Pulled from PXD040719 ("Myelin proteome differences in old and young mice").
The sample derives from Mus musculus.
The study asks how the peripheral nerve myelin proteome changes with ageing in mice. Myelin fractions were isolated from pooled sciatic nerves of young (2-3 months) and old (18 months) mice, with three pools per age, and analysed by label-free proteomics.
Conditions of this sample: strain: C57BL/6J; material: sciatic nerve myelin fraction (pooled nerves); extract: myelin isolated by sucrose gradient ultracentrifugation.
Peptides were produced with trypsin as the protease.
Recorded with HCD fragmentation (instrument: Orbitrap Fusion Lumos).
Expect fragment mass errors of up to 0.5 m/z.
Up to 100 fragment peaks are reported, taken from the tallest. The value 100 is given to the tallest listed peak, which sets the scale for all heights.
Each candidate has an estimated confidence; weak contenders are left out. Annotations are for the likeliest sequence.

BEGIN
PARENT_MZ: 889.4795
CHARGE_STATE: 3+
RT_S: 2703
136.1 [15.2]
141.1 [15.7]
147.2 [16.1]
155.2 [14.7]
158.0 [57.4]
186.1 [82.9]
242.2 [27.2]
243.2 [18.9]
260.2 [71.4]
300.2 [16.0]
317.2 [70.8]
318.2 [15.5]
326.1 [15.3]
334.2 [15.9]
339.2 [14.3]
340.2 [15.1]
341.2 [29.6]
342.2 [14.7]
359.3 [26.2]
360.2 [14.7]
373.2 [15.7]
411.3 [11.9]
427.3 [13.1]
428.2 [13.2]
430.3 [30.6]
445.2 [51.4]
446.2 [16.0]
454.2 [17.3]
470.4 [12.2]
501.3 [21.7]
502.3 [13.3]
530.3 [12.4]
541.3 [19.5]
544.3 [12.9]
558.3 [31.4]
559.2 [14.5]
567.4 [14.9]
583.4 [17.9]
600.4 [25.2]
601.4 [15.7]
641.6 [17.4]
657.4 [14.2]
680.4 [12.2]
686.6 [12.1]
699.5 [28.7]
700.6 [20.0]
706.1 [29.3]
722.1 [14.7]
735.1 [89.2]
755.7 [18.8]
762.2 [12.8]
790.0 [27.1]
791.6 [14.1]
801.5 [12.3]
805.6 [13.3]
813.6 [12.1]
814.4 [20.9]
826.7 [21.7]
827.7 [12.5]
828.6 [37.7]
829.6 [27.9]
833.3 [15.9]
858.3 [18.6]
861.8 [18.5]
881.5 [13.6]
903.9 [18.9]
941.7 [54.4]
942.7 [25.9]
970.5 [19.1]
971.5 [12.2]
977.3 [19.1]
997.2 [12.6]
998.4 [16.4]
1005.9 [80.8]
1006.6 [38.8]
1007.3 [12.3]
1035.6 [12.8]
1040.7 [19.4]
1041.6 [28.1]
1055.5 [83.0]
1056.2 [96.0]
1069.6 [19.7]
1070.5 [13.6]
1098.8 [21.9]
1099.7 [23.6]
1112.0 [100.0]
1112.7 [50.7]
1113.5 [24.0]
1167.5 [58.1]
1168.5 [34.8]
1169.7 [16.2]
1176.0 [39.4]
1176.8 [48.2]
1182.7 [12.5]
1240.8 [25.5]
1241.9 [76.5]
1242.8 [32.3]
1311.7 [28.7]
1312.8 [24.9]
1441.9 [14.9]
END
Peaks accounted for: 147.2 -> y(1) | 158.0 -> a(2) | 186.1 -> b(2) | 242.2 -> y(2)-H2O | 260.2 -> y(2) | 300.2 -> b(3)-NH3 | 317.2 -> b(3) | 359.3 -> y(3) | 428.2 -> b(4)-NH3 | 430.3 -> y(4) | 445.2 -> b(4) | 446.2 -> b(4)+i | 501.3 -> y(5) | 530.3 -> a(5) | 541.3 -> b(5)-NH3 | 558.3 -> b(5) | 559.2 -> b(5)+i | 583.4 -> y(6)-NH3 | 600.4 -> y(6) | 657.4 -> b(6) | 699.5 -> y(7) | 828.6 -> y(8) | 941.7 -> y(9) | 942.7 -> y(9)+i | 977.3 -> y(18)²⁺ | 1005.9 -> y(19)²⁺ | 1040.7 -> y(10) | 1055.5 -> y(20)²⁺ | 1112.0 -> y(21)²⁺ | 1176.0 -> y(22)²⁺ | 1240.8 -> y(12) | 1311.7 -> y(13) | 1312.8 -> y(13)+i
Peptide call: NAMQIVGFLDHEAEAVLEVVAAVLK
Estimated probability: 0.99
Runners-up: n/a
Chemical formula: C120H196N30O36S
Calculated monoisotopic mass: 2665.4149 Da
Bonds covered: 18 of 24
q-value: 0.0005
Protein: Unconventional myosin-Ib (Myo1b, P46735)
Protein positions: 256-280
Organism: Mus musculus
Measured neutral mass: 2665.417 Da
Residues whose order the peaks leave open: N1-A2, F8-E12, E14-A15